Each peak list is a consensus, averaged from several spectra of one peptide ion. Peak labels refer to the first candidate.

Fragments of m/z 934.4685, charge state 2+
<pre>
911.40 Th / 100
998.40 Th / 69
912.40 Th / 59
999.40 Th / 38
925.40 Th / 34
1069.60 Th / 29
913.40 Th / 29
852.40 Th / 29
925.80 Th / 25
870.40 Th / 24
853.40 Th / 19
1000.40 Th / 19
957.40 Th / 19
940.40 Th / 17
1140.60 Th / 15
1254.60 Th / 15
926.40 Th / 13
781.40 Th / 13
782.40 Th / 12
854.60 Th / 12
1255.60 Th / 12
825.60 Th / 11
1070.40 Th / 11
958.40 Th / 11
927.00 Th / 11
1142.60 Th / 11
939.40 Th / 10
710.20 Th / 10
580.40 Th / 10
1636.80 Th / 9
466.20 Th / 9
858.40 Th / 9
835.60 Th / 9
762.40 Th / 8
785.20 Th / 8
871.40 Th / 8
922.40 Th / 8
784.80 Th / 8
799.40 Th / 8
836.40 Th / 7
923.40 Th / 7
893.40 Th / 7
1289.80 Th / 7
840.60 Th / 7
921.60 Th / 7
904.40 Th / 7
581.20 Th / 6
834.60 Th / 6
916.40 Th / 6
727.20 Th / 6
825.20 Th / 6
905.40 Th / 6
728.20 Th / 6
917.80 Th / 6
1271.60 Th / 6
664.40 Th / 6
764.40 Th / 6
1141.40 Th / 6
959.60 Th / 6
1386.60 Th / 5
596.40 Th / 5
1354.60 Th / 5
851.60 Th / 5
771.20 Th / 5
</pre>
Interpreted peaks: 466.20 is y4, 580.40 is y5 +N, 727.20 is y6 +F, 911.40 is y8 +PS, 998.40 is y9 +S, 1069.60 is y10 +A, 1140.60 is y11 +A, 1254.60 is y12 +N, 784.80 is y15++ +SQV, 834.60 is y16++ +V, 799.40 is b8, 870.40 is b9 +A, 957.40 is b10 +S, 1636.80 is b16, 893.40 is y8-H2O, 825.60 is y16-H2O++, 596.40 is b6-H2O, 781.40 is b8-H2O, 852.40 is b9-H2O, 939.40 is b10-H2O, 940.40 is b10-NH3, 1271.60 is b13-NH3, 925.40 is precursor-H2O++, 871.40 is b9 isotope, 912.40 is y8 isotope, 958.40 is b10 isotope, 999.40 is y9 isotope, 1070.40 is y10 isotope, 1141.40 is y11 isotope, 1255.60 is y12 isotope
Suggested sequence: TVVSQVNAASPSFNYAGR
Probability: 99%
Modifications: none | Explained intensity: 65% | Bonds covered: 11 of 17 | Stretches of unproven order: T1-V2, S4-V6, P11-S12, Y15-A16, G17-R18

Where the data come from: Sample from Danio rerio. Fragmentation method: CID. Fragment tolerance: 0.5 m/z.